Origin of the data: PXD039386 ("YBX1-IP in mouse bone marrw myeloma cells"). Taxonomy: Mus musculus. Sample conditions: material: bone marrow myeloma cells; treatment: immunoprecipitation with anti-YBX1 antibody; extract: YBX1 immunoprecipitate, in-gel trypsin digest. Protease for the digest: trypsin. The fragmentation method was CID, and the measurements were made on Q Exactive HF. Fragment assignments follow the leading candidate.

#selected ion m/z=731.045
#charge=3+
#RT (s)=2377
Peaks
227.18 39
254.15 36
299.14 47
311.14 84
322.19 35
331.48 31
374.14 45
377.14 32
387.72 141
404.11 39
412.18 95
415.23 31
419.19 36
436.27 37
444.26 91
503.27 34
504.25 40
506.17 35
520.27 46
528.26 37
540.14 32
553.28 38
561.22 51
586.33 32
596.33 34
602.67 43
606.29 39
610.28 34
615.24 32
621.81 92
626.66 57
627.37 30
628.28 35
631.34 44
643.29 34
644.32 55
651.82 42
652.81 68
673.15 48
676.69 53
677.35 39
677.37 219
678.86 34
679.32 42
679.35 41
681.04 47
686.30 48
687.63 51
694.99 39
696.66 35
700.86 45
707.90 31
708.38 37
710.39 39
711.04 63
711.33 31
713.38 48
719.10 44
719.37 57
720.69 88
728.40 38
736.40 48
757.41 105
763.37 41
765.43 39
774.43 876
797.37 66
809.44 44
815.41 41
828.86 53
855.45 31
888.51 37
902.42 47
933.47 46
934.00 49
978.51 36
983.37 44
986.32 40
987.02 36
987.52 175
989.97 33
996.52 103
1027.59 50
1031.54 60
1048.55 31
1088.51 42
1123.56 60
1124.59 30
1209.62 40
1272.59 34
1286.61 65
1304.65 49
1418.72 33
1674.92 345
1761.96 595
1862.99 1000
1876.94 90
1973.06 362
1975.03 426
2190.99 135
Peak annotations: 322.19 = y2 +FR | 677.37 = y5 +NQL | 774.43 = y6 +P | 387.72 = y6^2 | 444.26 = y7^2 +L | 707.90 = y11^2 | 1674.92 = y13 +FL | 1761.96 = y14 +S | 1862.99 = y15 +T | 1031.54 = y17^2 +AQ | 1304.65 = b11 | 652.81 = b11^2 | 757.41 = y6-NH3 | 1973.06 = y16-H2O | 987.02 = y16-H2O^2 | 987.52 = y16-NH3^2 | 311.14 = b3-H2O | 412.18 = b4-H2O | 1123.56 = b10-H2O | 1286.61 = b11-H2O | 700.86 = b12-NH3^2 | 528.26 = int. H[+57.0215]LGY
Best match: EAQTSFLH[+57.0215]LGYLPNQLFR
P(correct): 70%
Neutral mass: 2190.113 Da